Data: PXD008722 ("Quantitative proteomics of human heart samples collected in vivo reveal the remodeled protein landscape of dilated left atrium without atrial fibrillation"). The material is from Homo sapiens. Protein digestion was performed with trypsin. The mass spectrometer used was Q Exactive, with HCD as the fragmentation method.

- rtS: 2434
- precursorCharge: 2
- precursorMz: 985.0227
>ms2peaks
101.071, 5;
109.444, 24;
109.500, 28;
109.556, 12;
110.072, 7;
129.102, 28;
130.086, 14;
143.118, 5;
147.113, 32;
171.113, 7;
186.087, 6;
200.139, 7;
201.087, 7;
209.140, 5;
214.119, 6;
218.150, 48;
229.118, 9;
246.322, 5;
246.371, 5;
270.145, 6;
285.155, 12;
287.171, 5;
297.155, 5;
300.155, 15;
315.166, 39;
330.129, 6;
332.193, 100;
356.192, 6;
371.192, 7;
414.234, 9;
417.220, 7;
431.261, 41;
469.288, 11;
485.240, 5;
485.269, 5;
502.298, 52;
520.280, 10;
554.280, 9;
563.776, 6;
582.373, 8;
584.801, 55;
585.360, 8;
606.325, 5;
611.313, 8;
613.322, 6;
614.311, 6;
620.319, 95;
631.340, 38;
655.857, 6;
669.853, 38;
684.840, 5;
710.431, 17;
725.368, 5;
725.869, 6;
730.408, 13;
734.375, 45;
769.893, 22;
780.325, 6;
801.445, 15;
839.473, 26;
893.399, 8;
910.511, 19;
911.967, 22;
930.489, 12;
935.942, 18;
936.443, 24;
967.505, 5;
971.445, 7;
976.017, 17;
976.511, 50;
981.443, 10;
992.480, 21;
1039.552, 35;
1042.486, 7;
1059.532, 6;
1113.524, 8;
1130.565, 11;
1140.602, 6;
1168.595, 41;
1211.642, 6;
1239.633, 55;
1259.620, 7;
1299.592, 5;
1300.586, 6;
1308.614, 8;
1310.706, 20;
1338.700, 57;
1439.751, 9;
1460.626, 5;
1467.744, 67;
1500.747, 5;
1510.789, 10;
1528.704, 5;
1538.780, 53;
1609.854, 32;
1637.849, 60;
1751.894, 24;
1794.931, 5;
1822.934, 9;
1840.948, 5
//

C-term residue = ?
Lysine, i.e. K.

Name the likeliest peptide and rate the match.
  LAQRLQEAEEAVEAVNAK (confidence 99%)

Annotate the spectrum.
y1	147.11
y2	218.15
y3	332.19
y4	431.26
y5	502.30
y6	631.34
y7	730.41
y8	801.45
y9	930.49
y10	1059.53
y11	1130.57
y12	1259.62
y14	1500.75
b4	469.29
b5	582.37
b6	710.43
b7	839.47
b8	910.51
b9	1039.55
b9++	520.28
b10	1168.60
b10++	584.80
b11	1239.63
b11++	620.32
b12	1338.70
b12++	669.85
b13	1467.74
b13++	734.38
b14	1538.78
b14++	769.89
b15	1637.85
b16	1751.89
b17	1822.93
b17++	911.97
y1-H2O	129.10
y1-NH3	130.09
y2-H2O	200.14
y3-NH3	315.17
y4-NH3	414.23
y5-NH3	485.27
y6-NH3	614.31
b11-H2O++	611.31
b13-H2O++	725.37
a10	1140.60
a11	1211.64
a12	1310.71
a13	1439.75
a14	1510.79
a15	1609.85
a17	1794.93
precursor-H2O++	976.02
precursor-NH3++	976.51
internal AV-CO	143.12
internal AV	171.11
internal NA	186.09
internal EA	201.09
internal VN	214.12
internal VE	229.12
internal AVN	285.16
internal EAV	300.16
internal EAE	330.13
internal AVNA	356.19
internal LQE	371.19
immonium Q	101.07
b13-H2O++ isotope	725.87